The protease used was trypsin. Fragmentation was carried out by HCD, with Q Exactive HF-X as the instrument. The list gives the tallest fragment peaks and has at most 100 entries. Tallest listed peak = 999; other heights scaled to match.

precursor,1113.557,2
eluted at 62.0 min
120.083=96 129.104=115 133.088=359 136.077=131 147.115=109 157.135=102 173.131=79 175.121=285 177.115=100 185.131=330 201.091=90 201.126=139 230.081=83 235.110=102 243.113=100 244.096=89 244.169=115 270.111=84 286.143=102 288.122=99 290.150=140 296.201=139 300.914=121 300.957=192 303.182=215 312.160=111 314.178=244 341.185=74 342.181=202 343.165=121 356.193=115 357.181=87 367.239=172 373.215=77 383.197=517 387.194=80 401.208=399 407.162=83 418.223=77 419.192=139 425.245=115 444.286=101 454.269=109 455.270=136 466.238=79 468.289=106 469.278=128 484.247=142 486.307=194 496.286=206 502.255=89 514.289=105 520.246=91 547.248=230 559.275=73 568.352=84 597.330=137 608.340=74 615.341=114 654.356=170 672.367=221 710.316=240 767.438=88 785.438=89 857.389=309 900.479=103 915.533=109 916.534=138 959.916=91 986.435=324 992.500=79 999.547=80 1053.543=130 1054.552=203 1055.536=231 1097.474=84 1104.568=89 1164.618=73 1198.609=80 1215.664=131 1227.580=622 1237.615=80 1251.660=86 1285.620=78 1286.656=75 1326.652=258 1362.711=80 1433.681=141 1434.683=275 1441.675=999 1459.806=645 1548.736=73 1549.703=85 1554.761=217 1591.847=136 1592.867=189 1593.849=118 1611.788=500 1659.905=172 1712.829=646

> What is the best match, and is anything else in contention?
1) IAESITGIDVIQEFYQEDR: very likely, 90%

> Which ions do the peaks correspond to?
175.12: y1
290.15: y2
419.19: y3
547.25: y4
710.32: y5
857.39: y6
986.44: y7
1227.58: y9
1326.65: y10
1441.68: y11
1554.76: y12
1611.79: y13
1712.83: y14
185.13: b2
314.18: b3
401.21: b4
514.29: b5
615.34: b6
672.37: b7
785.44: b8
900.48: b9
999.55: b10
1097.47: y8-NH3
383.20: b4-H2O
496.29: b5-H2O
597.33: b6-H2O
654.36: b7-H2O
767.44: b8-H2O
157.14: a2
373.22: a4
1104.57: precursor-H2O++
173.13: internal SI-CO
201.09: internal AE
201.13: internal SI
270.11: internal AES-H2O
286.14: internal GID
288.12: internal AES
387.19: internal TGID
120.08: imm(F)
136.08: imm(Y)

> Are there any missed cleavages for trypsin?
Missed cleavages: none.

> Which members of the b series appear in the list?
b2, b3, b4, b5, b6, b7, b8, b9 and b10.